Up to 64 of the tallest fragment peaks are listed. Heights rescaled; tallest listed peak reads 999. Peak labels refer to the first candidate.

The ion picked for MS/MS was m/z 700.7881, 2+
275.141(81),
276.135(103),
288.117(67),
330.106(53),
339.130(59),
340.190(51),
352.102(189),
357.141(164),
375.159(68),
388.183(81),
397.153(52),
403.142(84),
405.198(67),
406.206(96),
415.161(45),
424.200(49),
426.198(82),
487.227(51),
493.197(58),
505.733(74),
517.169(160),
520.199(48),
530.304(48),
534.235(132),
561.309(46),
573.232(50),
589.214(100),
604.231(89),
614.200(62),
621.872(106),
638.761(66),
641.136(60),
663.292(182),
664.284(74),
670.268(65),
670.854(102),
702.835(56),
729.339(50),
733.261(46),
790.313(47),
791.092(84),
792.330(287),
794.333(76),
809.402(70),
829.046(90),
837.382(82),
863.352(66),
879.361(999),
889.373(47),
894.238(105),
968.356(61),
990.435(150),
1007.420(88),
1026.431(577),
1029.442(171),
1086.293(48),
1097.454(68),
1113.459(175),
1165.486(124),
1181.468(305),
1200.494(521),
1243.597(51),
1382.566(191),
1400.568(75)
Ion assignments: 288.117 -> b3 | 357.141 -> b4-H2O | 405.198 -> y3 | 493.197 -> internal FSEE | 534.235 -> y4 | 663.292 -> y5 | 792.330 -> y6 | 879.361 -> y7 | 1026.431 -> y8 | 1113.459 -> y9 | 1200.494 -> y10 | 1400.568 -> prec
Peptide call: AESSFSEEEEEK
Estimated probability: 99%
Theoretical neutral mass: 1399.5627 Da
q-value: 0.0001
Source protein: COMM domain-containing protein 10 (COMMD10, Q9Y6G5)
Residues: 45-56
Organism: Homo sapiens
Neutral mass: 1399.562 Da

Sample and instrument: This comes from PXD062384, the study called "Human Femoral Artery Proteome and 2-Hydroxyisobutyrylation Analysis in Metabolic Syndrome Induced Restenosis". The origin of the sample is Homo sapiens. The study examines how metabolic syndrome relates to restenosis after stenting in peripheral arterial disease, profiling the proteome and lysine 2-hydroxyisobutyrylation (Khib) in human femoral artery tissue. Whole-proteome and Khib-modified peptide analyses were performed on restenotic vessels from patients with and without metabolic syndrome. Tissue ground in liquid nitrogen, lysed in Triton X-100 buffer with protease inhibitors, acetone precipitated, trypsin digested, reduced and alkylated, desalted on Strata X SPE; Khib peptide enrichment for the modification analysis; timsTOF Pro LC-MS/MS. Peptides were produced with trypsin as the protease. The data come from timsTOF Pro. Peaks come from MaxQuant's processed lists, in which most multiply charged fragments are given as 1+.